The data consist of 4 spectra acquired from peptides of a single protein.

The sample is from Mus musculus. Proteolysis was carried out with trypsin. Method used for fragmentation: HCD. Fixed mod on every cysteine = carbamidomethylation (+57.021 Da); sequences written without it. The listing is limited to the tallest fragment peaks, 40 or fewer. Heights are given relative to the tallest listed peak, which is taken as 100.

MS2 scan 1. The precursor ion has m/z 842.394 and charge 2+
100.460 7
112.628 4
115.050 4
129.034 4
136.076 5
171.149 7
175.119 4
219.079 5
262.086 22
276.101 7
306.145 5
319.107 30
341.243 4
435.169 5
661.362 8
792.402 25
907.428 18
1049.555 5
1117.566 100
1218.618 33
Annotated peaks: 115.050: b1, 175.119: y1, 262.086: b2, 276.101: internal MGS, 306.145: internal GFT, 319.107: b3, 661.362: y7, 792.402: y8, 907.428: y9, 1117.566: y11, 1218.618: y12
Possible sequences:
1. [+43.0058]-AM[+15.9949]GFTPLDMGSLASAR	fairly confident, 85%

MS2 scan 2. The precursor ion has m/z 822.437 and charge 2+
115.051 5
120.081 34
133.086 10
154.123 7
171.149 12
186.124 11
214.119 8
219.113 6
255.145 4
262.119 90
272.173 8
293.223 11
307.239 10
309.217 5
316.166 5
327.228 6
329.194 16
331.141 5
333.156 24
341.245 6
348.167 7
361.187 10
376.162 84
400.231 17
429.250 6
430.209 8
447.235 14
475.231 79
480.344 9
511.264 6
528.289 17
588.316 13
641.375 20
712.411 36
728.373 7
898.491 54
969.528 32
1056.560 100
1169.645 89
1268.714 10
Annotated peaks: 115.051: b1, 120.081: Imm-F, 186.124: internal NV-CO, 214.119: internal NV, 255.145: y2-NH3, 262.119: b2, 272.173: y2, 329.194: y3, 348.167: a3, 361.187: internal FNV, 376.162: b3, 400.231: y4, 447.235: a4, 475.231: b4, 511.264: y5-NH3, 528.289: y5, 588.316: b5, 641.375: y6, 712.411: y7, 728.373: b7-H2O, 898.491: y8, 969.528: y9, 1056.560: y10, 1169.645: y11, 1268.714: y12
Possible sequences:
1. [+43.0058]-AFNVISAWALQAGPR	fairly confident, 90%

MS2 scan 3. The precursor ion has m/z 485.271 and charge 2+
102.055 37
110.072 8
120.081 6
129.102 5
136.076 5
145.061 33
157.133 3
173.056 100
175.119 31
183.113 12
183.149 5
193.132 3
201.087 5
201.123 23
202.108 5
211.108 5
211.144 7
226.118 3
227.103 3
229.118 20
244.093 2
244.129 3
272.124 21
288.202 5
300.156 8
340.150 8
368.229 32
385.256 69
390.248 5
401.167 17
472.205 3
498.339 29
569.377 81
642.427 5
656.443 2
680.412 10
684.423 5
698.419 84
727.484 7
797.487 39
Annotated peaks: 102.055: Imm-E, 145.061: a1, 173.056: b1, 175.119: y1, 183.149: internal IP-CO, 201.087: internal EA, 201.123: internal VE-CO, 211.108: internal VE-H2O, 211.144: internal IP, 229.118: internal VE, 244.129: a2, 272.124: b2, 288.202: y2, 300.156: internal VEA, 368.229: y3-NH3, 385.256: y3, 401.167: b3, 472.205: b4, 498.339: y4, 569.377: y5, 680.412: y6-H2O, 698.419: y6, 797.487: y7
Possible sequences:
1. [+43.0058]-EVEAIPLR	fairly confident, 90%

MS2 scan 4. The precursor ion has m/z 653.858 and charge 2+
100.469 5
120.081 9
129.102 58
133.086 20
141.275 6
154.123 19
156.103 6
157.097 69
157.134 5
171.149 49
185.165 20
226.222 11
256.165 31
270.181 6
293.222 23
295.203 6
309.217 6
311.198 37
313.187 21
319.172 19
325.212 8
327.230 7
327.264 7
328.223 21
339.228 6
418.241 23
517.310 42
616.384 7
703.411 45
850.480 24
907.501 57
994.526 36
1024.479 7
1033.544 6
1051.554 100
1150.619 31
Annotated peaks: 120.081: Imm-F, 129.102: a1, 157.097: b1, 256.165: b2, 313.187: b3, 319.172: y3, 418.241: y4, 517.310: y5, 616.384: y6, 703.411: y7, 850.480: y8, 907.501: y9, 994.526: y10, 1033.544: y11-H2O, 1051.554: y11, 1150.619: y12
Possible sequences:
1. [+43.0058]-LVGSGFSVVVGSR	fairly confident, 85%

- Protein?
  Metalloreductase STEAP3 (Steap3, Q8CI59).

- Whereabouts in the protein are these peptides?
  LVGSGFSVVVGSR (47-59), AFNVISAWALQAGPR (145-159), AMGFTPLDMGSLASAR (184-199), EVEAIPLR (200-207).

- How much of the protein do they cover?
  In residues: 52 of 488, or 11%.